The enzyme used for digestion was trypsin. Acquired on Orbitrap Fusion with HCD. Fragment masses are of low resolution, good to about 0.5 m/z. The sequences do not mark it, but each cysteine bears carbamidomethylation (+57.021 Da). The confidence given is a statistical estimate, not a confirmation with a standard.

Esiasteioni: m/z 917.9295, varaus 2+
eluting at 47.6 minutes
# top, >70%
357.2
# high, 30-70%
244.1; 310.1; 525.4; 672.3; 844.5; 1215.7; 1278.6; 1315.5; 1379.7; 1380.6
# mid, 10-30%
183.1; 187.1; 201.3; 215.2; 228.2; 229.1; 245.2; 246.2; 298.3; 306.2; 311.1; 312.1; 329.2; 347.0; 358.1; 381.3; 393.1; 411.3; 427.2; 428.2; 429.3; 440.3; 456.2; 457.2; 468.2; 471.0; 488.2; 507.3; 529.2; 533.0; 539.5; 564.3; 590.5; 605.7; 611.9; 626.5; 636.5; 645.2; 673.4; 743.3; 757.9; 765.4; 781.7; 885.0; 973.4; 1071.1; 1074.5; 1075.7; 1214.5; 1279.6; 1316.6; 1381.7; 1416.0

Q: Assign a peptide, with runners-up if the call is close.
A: LDQVTGM[+15.9949]TETAFGSAYK 99%

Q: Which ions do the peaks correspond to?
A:
201.3  a2
229.1  b2
310.1  y2
329.2  a3
357.2  b3
358.1  b3 M+1
381.3  y3
428.2  a4
456.2  b4
468.2  y4
507.3  y5-H2O
525.4  y5
672.3  y6
673.4  y6 M+1
743.3  b7-H2O or y7
844.5  y8
973.4  y9 or b9-H2O
1074.5  y10 or b10-H2O
1278.6  y12
1279.6  y12 M+1
1379.7  y13

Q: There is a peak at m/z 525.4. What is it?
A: The peak at m/z 525.4 is y5: the last 5 residues (GSAYK), charge 1+.

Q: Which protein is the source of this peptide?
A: Myosin-10 (MYH10, P35580), residues 628 to 644.

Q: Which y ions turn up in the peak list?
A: y2, y3, y4, y5, y6, y8, y12 and y13.

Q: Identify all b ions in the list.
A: b2, b3 and b4.